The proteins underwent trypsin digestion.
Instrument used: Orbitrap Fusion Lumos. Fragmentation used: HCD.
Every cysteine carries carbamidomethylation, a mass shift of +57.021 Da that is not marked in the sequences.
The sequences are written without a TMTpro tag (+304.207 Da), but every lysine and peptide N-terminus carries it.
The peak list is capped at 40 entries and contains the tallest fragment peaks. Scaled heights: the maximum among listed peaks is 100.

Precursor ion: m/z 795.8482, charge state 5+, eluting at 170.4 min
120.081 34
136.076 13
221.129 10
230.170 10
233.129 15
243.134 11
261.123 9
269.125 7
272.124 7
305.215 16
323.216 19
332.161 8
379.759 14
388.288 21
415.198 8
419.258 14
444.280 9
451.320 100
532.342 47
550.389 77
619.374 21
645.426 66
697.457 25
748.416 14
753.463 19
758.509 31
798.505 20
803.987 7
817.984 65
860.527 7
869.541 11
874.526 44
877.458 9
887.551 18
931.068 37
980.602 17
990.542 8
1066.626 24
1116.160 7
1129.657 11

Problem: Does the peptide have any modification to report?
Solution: None.

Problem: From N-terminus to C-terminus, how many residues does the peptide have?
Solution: Length: 28 residues.

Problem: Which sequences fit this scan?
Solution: {"NIILEEGKEILVGDVGQTVDDPYATFVK": "very high, 99%"}

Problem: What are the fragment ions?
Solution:
451.320  y1
550.389  y2
697.457  y3
798.505  y4
869.541  y5
1129.657  y7
419.258  b1
532.342  b2
645.426  b3
758.509  b4
887.551  b5
753.463  b8 2+
817.984  b9 2+
874.526  b10 2+
931.068  b11 2+
980.602  b12 2+
1066.626  b14 2+
1116.160  b15 2+
233.129  internal PY-CO
243.134  internal LE
261.123  internal PY
272.124  internal VGD
332.161  internal PYA
619.374  internal EGK
748.416  internal EEGK
120.081  F immonium
136.076  Y immonium
305.215  cleaved tag

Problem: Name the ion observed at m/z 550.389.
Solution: The ion y2 gives the peak at m/z 550.389; it corresponds to the last 2 residues (VK), charge 1+.

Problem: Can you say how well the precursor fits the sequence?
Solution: Calculated m/z 795.8488 implies an error of -0.7 ppm.